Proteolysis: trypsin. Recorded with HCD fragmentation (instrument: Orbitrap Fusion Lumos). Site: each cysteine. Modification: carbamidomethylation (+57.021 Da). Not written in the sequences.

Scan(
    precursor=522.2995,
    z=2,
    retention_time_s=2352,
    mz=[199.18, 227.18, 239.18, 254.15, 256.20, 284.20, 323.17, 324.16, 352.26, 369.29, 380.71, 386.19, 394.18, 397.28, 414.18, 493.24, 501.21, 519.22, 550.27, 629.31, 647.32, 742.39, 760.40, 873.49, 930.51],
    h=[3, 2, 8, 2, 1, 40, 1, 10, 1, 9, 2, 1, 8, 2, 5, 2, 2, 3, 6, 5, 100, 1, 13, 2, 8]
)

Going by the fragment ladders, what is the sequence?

Precursor at m/z 522.2995 and 2+, hence neutral mass 1042.584 Da.

From the C-terminus, the y series, with water plus one proton (19.018) as its origin:
y? 394.18: +375.16 = a gap (residues unknown)
y? 493.24: +99.06 = V
y? 550.27: +57.03 = G
y? 647.32: +97.05 = P
y? 760.40: +113.08 = L/I
y? 873.49: +113.09 = L/I
y? 930.51: +57.02 = G
From: last y ion; to: whole peptide (MH+); difference: 113.08 = L/I

b series, read from the N-terminus, starting from a proton (1.007):
b? 284.20: +283.19 = a gap (residues unknown)
b? 397.28: +113.08 = L/I

Putting the steps together: LGLLPGV(375.16 Da). This is not a full sequence. L stands for leucine or isoleucine, which have the same mass.

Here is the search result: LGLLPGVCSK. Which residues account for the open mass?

C[+57.0215]SK weighs 375.158, for the gap of 375.16.
The whole peptide comes to 1042.585 Da, against 1042.584 measured.

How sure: 99%
Marked peaks:
ion	m/z
y3 +CSK	394.18
y4 +V	493.24
y5 +G	550.27
y6 +P	647.32
y6++	324.16
y7 +L	760.40
y7++	380.71
y8 +L	873.49
y9 +G	930.51
b3 +LGL	284.20
b4 +L	397.28
y6-H2O	629.31
y7-H2O	742.39
a3	256.20
a4	369.29
int LL-CO	199.18
int LL	227.18
int PGV	254.15
int PGVC	414.18
int PGVCS	501.21